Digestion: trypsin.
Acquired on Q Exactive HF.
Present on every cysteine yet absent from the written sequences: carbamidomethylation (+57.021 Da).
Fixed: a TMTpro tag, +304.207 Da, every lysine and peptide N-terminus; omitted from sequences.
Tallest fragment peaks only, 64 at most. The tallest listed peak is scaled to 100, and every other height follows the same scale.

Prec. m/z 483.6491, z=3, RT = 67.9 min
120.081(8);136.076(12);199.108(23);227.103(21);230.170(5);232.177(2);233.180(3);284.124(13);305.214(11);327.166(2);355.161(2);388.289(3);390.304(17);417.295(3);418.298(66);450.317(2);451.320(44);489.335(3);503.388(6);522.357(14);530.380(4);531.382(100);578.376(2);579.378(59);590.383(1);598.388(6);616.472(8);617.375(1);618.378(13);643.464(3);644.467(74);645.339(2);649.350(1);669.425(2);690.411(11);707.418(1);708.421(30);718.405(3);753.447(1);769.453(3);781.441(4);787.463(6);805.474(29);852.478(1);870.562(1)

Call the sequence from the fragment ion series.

The neutral mass calculated from the precursor m/z 483.6491 and charge 3+ is 1447.925 Da.

y series, C-terminal residue first, counted from water plus a proton (19.018):
y1 451.320: +432.302 = K(+304.21)
y2 522.357: +71.037 = A
y3 579.378: +57.021 = G
y4 708.421: +129.043 = E
y5 805.474: +97.053 = P
Going from the last y ion to the whole peptide (MH+): 643.46 = an unread stretch

The b-ion series, read from the N-terminus, with a start of 1.007 (one proton):
b1 418.298: +417.291 = L/I with the terminal +304.21
b2 531.382: +113.084 = L/I
b3 644.467: +113.085 = L/I
b5 870.562: +226.095 = a gap (could be E + P, in either order)
From the last b ion up to MH+ less water: 560.36 = a gap (could be K(+304.21) + Q, in either order)

Match: IILPEGAK, calculated mass 1447.926 Da. The ladders do not distinguish L from I.

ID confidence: firm
Assigned peaks: 199.108: internal PE-CO | 227.103: internal PE | 284.124: internal PEG | 305.214: whole tag | 355.161: internal PEGA | 390.304: a1 | 418.298: b1 | 451.320: y1 | 503.388: a2 | 522.357: y2 | 531.382: b2 | 579.378: y3 | 616.472: a3 | 644.467: b3 | 690.411: y4-H2O | 708.421: y4 | 787.463: y5-H2O | 805.474: y5 | 870.562: b5